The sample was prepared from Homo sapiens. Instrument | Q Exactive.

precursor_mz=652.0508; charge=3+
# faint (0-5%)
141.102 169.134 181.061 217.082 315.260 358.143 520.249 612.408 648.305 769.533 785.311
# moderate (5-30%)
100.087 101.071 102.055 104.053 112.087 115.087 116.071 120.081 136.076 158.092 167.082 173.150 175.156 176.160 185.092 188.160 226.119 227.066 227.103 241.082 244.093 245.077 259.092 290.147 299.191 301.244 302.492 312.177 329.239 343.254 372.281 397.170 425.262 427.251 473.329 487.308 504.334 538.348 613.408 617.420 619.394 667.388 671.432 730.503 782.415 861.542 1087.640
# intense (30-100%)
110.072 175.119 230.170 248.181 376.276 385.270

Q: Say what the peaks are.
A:
376.276  y1
504.334  y2
617.420  y3
730.503  y4
861.542  y5
1087.640  y7
329.239  b1
487.308  y2-NH3
769.533  b3-H3PO4
385.270  b3-H3PO4++
301.244  a1
619.394  prec-H3PO4+++
358.143  PEM internal
101.071  imm Q
102.055  imm E
104.053  imm M
230.170  tag ion

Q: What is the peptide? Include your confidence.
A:
#1 (tmt)-VK(tmt)T(ph)PEMIIQK(tmt) | 99%

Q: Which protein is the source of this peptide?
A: Neuroblast differentiation-associated protein AHNAK (AHNAK, Q09666), residues 488 to 497.

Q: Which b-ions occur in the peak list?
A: b1.